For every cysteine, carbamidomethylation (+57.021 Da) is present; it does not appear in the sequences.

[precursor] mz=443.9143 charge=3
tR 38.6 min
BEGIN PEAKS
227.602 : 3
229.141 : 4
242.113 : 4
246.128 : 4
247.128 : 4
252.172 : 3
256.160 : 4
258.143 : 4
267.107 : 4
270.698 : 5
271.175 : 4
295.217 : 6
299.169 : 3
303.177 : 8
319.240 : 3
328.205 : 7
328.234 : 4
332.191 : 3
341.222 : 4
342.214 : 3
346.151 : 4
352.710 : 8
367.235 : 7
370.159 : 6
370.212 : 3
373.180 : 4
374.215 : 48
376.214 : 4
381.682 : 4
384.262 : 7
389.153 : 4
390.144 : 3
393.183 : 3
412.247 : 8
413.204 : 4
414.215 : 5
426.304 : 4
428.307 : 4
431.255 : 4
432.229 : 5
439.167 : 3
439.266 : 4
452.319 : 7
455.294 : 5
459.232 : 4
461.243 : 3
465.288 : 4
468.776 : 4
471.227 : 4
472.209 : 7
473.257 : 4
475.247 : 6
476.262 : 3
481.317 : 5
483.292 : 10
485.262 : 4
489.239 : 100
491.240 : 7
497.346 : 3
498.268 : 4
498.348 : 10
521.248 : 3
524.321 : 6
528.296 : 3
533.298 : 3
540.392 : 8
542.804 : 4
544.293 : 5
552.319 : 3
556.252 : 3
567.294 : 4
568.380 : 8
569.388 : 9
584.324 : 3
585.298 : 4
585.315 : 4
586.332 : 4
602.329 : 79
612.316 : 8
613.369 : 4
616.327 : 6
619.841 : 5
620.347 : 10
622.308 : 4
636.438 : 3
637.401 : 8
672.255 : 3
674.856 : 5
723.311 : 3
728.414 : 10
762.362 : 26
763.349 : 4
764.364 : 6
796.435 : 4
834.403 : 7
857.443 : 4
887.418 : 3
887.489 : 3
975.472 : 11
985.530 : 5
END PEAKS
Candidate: IKLAAACLDAQR, near certain
Theoretical neutral mass: 1328.7235 Da; Mass error: -1.8 ppm; Stretches of unproven order: I1-L3, Q11-R12
Assigned peaks: 489.239 = y4 | 602.329 = y5 | 374.215 = y3 | 762.362 = y6 | 975.472 = y9 | 728.414 = b7 | 568.380 = b6 | 412.247 = b8-H2O^2+ | 303.177 = y2 | 472.209 = y4-NH3 | 384.262 = int KLAA | 426.304 = b4 | 381.682 = y6^2+ | 585.298 = y5-NH3 | 389.153 = int CLD | 471.227 = y4-H2O | 887.418 = y8-NH3 | 497.346 = b5 | 584.324 = y5-H2O

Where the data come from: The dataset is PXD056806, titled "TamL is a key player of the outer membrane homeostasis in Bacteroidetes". Source organism: Flavobacterium johnsoniae. Experimental condition: medium: CYE medium. enzyme=trypsin. The peptides were measured on timsTOF Pro.